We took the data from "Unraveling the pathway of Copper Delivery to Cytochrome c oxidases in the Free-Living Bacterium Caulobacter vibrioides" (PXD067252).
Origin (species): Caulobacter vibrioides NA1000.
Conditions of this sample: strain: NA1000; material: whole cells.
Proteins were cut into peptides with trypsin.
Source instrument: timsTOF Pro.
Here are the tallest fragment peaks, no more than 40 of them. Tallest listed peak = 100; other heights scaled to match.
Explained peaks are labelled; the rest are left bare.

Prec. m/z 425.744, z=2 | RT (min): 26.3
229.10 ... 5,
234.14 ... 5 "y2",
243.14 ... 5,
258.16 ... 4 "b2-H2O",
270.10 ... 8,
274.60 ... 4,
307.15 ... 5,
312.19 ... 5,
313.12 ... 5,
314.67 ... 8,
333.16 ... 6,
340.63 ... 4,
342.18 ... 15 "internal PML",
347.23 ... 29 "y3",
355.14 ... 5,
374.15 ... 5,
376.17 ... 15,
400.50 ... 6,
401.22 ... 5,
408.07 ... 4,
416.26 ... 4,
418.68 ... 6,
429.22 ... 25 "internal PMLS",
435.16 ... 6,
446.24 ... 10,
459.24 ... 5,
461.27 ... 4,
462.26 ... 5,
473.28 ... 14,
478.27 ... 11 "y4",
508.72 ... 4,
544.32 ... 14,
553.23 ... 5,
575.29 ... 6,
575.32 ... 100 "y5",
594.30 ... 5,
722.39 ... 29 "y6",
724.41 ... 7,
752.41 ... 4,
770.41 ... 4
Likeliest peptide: KFPMLSK - very strong, 99%
Mods: none
Monoisotopic mass: 849.4782 Da
Explained intensity: 53%
Cleavages seen: 5 of 6
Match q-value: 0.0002
Source protein: RNA polymerase sigma factor RpoH (rpoH, B8H3C3)
Protein positions: 24-30
Organism: Caulobacter vibrioides
Observed mass: 849.473 Da
Order taken from the database: S6-K7